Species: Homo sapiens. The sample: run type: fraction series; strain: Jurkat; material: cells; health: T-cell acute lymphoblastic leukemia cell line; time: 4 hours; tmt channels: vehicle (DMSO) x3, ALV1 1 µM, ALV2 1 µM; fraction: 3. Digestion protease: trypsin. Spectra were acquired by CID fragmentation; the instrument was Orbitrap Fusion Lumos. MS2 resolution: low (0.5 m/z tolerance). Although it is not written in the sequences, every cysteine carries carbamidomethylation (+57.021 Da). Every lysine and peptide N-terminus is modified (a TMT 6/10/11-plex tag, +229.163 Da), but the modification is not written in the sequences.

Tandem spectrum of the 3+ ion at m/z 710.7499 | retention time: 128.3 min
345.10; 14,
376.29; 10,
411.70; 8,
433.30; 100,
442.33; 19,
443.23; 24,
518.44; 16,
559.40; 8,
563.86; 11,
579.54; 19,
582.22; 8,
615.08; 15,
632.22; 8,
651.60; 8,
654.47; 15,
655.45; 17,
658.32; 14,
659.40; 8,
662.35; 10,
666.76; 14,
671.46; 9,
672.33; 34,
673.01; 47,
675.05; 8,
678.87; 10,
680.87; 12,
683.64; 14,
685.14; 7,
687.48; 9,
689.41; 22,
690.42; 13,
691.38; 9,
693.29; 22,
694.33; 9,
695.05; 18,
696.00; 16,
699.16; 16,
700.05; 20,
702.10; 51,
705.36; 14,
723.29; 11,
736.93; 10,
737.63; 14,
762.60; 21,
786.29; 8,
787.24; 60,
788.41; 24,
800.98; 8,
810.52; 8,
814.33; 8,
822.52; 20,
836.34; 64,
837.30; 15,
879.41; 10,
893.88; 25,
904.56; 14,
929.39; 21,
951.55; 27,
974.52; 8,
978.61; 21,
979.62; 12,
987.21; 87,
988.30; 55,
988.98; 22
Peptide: DLTIQKADEVVWVR
Chance of being right: 99%
PTMs: only the fixed ones | Monoisotopic mass: 2129.2250 Da | Precursor error: +1.3 ppm | Bond coverage: 6 of 13 | Protein: Aspartate--tRNA ligase, cytoplasmic (DARS1, P14868) | Location: 50-63 | Protein's organism: Homo sapiens | Measured neutral mass: 2129.228 Da
What each peak is:
345.10; 14 <b1>,
376.29; 10 <?>,
411.70; 8 <?>,
433.30; 100 <?>,
442.33; 19 <?>,
443.23; 24 <?>,
518.44; 16 <?>,
559.40; 8 <y4 or b3>,
563.86; 11 <?>,
579.54; 19 <b6(2+)>,
582.22; 8 <?>,
615.08; 15 <b7(2+)>,
632.22; 8 <?>,
651.60; 8 <?>,
654.47; 15 <b4-H2O>,
655.45; 17 <?>,
658.32; 14 <y5>,
659.40; 8 <y5 iso1>,
662.35; 10 <?>,
666.76; 14 <?>,
671.46; 9 <?>,
672.33; 34 <b4 or b8(2+)>,
673.01; 47 <?>,
675.05; 8 <?>,
678.87; 10 <?>,
680.87; 12 <?>,
683.64; 14 <?>,
685.14; 7 <?>,
687.48; 9 <?>,
689.41; 22 <?>,
690.42; 13 <?>,
691.38; 9 <?>,
693.29; 22 <?>,
694.33; 9 <?>,
695.05; 18 <?>,
696.00; 16 <?>,
699.16; 16 <?>,
700.05; 20 <?>,
702.10; 51 <?>,
705.36; 14 <?>,
723.29; 11 <?>,
736.93; 10 <b9(2+)>,
737.63; 14 <?>,
762.60; 21 <?>,
786.29; 8 <?>,
787.24; 60 <?>,
788.41; 24 <?>,
800.98; 8 <?>,
810.52; 8 <?>,
814.33; 8 <?>,
822.52; 20 <?>,
836.34; 64 <b11(2+)>,
837.30; 15 <?>,
879.41; 10 <?>,
893.88; 25 <?>,
904.56; 14 <?>,
929.39; 21 <?>,
951.55; 27 <?>,
974.52; 8 <?>,
978.61; 21 <b13(2+)>,
979.62; 12 <?>,
987.21; 87 <?>,
988.30; 55 <?>,
988.98; 22 <?>